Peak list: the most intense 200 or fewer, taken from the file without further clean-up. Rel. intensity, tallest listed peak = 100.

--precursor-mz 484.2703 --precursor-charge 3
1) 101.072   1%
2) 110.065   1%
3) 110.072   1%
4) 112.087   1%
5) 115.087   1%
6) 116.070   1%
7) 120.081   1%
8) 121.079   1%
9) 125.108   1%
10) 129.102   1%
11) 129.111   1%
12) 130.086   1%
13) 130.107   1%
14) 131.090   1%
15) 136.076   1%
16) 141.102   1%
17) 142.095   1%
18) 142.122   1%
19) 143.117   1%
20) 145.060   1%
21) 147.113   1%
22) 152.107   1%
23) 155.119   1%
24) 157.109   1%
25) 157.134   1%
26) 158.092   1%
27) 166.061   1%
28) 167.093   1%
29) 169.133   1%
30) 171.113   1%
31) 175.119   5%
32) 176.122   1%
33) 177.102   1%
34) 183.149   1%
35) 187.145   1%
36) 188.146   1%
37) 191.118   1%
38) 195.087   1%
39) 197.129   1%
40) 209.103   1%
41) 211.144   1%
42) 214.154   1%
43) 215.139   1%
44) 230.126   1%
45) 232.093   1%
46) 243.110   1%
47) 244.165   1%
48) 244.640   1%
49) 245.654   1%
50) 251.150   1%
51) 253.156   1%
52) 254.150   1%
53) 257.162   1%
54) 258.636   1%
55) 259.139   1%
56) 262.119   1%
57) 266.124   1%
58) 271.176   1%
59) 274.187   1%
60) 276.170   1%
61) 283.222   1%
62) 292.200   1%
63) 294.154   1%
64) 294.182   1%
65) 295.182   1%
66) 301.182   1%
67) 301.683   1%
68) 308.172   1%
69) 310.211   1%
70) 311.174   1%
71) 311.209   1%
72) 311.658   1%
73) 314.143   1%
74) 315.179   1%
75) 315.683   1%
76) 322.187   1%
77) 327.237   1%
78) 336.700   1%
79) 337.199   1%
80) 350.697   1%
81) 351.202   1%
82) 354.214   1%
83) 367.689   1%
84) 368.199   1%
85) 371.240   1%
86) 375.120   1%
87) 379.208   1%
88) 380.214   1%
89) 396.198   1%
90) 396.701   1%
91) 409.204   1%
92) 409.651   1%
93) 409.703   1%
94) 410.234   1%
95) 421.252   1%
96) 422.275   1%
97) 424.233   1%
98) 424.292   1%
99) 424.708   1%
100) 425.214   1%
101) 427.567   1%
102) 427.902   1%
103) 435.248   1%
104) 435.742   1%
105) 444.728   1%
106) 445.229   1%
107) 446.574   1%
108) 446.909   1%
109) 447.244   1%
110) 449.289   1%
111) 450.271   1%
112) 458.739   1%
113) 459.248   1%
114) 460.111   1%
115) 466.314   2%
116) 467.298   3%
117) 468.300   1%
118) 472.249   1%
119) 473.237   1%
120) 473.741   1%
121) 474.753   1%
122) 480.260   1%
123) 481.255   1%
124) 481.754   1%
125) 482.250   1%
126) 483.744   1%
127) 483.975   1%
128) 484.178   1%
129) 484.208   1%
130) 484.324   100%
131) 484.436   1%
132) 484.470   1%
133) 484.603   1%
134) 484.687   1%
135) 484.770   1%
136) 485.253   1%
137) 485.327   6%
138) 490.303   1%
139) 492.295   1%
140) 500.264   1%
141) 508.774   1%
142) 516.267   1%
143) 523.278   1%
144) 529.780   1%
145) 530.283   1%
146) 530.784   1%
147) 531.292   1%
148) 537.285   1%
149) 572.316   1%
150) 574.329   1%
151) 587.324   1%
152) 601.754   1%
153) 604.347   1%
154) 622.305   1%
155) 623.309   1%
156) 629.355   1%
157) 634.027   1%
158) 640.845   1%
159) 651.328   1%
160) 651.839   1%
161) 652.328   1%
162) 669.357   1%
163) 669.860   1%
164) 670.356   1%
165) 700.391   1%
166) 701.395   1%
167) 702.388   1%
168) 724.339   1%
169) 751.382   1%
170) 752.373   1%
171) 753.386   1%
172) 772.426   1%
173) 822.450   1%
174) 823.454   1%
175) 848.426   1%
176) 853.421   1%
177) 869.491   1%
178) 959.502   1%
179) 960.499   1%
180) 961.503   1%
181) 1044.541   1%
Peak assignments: 120.081 is imm(F), 110.072 is imm(H), 481.255 is b9^2, 129.102 is y1-H2O, 294.182 is y2, 147.113 is y1, 315.179 is b6^2, 197.129 is y3^2, 669.357 is y12^2, 130.086 is y1-NH3, 481.754 is b9^2 iso1, 822.450 is y7, 669.860 is y12^2 iso1, 490.303 is y4, 427.567 is y11^3, 446.574 is y12^3, 529.780 is b10^2, 604.347 is y5, 266.124 is int. GHA, 961.503 is b9, 427.902 is y11^3 iso1, 530.283 is b10^2 iso1, 350.697 is b7^2, 480.260 is y8^2, 322.187 is int. HAL, 379.208 is b4, 171.113 is b2, 276.170 is y2-H2O, 700.391 is b7, 572.316 is y10^2, 959.502 is y8, 315.683 is b6^2 iso1, 446.909 is y12^3 iso1, 424.233 is b8^2, 640.845 is y11^2, 670.356 is y12^2 iso2, 351.202 is b7^2 iso1, 245.654 is y4^2, 143.117 is a2, 629.355 is b6, 823.454 is y7 iso1, 459.248 is int. HALH, 447.244 is y12^3 iso2, 308.172 is b3, 311.174 is int. NPV, 380.214 is b4 iso1, 530.784 is b10^2 iso2, 960.499 is y8 iso1, 295.182 is y2 iso1, 587.324 is y5-NH3, 492.295 is b5, 131.090 is y1-NH3 iso1, 472.249 is b9-H2O^2, 130.107 is y1-H2O iso1
ID: IGHALHAFNPVFK (prob. 99%)
Modifications: none
Calculated mass: 1449.7881 Da
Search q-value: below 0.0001
Order not fixed by the main ion series: none

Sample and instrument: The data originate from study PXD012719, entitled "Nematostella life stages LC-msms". The sample was sourced from Nematostella vectensis. The sample was digested using trypsin. Data were collected with HCD fragmentation on Q Exactive.